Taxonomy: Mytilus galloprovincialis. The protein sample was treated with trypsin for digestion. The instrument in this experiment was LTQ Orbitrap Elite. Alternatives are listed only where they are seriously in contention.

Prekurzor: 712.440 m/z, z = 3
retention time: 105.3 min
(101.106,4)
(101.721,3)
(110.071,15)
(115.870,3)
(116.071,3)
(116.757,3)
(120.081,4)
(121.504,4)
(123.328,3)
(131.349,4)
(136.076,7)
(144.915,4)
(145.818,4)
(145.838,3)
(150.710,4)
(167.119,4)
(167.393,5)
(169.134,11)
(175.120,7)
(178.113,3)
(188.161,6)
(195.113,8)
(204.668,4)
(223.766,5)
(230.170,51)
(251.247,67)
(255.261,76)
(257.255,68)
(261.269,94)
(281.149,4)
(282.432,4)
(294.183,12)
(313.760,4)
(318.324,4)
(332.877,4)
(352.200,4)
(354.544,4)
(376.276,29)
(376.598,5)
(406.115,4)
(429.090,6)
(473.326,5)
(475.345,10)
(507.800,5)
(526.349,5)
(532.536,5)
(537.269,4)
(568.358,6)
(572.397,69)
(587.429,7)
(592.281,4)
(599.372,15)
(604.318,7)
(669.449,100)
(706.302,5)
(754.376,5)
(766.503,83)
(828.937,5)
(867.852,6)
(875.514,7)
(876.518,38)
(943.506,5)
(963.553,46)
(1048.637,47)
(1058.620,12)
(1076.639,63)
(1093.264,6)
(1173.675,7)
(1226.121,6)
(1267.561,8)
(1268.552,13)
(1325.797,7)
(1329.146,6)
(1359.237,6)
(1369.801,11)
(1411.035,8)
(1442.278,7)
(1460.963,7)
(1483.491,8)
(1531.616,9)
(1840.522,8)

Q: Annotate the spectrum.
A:
ion	m/z
y1	376.276
y2	475.345
y3	572.397
y4	669.449
y5	766.503
b1	587.429
b4	876.518
b5	963.553
b6	1076.639
b9	1369.801
b6-18	1058.620
a6	1048.637
internal PPV	294.183
tag ion	230.170

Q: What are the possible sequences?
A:
- [TMT6plex]-K[TMT6plex]SSDSLPPVPPPVK[TMT6plex] (prob. 99%)

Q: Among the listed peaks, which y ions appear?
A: y1, y2, y3, y4 and y5.

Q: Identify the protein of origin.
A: SH2 domain-containing protein (MGAL_10B042320, A0A8B6F025), residues 522 to 535.

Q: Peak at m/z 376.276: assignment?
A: Peak m/z 376.276 -> y1: the last residue (K), charge 1+.